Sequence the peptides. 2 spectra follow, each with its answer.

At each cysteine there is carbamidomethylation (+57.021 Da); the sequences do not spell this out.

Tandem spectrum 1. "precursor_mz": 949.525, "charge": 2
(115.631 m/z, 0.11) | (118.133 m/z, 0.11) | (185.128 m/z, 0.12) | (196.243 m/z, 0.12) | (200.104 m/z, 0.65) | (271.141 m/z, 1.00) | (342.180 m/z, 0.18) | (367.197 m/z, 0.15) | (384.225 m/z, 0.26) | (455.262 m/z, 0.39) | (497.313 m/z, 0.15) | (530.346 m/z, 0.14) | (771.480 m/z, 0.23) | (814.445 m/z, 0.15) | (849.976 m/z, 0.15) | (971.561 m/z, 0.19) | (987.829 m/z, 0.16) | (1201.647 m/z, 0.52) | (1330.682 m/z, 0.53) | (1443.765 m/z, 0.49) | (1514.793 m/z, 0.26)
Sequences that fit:
1) AQALAIETEAELQRVQK - 99%
Theoretical neutral mass: 1897.0269 Da
Share of listed intensity explained: 86%
Assigned peaks:
int. AL 185.128
b2 200.104
b3 271.141
b4-NH3 367.197
b4 384.225
b5 455.262
y4 530.346
y6 771.480
y14++ 814.445
y15++ 849.976
y8 971.561
y10 1201.647
y11 1330.682
y12 1443.765
y13 1514.793

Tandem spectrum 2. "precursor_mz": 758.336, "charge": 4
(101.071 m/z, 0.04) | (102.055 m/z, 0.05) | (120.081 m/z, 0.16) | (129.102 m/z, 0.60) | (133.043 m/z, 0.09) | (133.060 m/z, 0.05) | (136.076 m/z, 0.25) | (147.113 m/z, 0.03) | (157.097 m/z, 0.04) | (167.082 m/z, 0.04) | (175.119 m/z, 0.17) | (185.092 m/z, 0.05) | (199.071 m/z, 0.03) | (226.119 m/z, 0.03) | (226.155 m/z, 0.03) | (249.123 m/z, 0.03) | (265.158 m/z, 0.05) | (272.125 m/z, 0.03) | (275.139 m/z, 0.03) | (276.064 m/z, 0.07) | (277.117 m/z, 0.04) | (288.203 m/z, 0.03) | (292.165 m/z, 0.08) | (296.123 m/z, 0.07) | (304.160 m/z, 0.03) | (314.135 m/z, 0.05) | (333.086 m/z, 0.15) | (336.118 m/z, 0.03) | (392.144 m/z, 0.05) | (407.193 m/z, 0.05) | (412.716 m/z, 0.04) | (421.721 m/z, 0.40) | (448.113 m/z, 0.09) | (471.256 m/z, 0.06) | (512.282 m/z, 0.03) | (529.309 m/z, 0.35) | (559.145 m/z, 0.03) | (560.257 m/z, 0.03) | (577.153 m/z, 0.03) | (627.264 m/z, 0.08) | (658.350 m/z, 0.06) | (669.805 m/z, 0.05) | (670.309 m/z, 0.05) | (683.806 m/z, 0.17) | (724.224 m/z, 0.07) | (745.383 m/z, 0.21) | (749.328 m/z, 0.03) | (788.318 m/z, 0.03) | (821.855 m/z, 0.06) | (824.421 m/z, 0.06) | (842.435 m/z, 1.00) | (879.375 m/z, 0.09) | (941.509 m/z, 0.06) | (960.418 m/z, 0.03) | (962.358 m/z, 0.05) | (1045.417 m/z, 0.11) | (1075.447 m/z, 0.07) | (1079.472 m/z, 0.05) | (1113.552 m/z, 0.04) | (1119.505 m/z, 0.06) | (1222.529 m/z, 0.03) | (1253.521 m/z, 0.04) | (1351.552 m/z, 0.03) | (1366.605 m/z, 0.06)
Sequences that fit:
1) [Carbamyl]-YKDSAQRDDMIFEDCGDVPSEPKER - 99%
Theoretical neutral mass: 3029.3131 Da
Share of listed intensity explained: 74%
Assigned peaks:
imm. Q 101.071
imm. E 102.055
imm. F 120.081
imm. C(cam) 133.043
imm. Y 136.076
int. PS-CO 157.097
int. PS-H2O 167.082
y1 175.119
int. PS 185.092
int. PK 226.155
int. FE-CO 249.123
y4++ 265.158
int. GDV 272.125
int. DC 276.064
int. FE 277.117
b5-NH3++ 296.123
y2 304.160
int. PSE 314.135
int. DCG 333.086
int. FED 392.144
y7-H2O++ 412.716
y7++ 421.721
int. DCGD 448.113
y8++ 471.256
y4-NH3 512.282
y4 529.309
b10++ 627.264
y5 658.350
b11++ 683.806
y6 745.383
b13++ 821.855
y7-H2O 824.421
y7 842.435
b14++ 879.375
y8 941.509
b17++ 1045.417
y10 1113.552
b10 1253.521
b11 1366.605

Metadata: Organism(s): Homo sapiens. The digesting enzyme was trypsin. How were the ions fragmented? By HCD.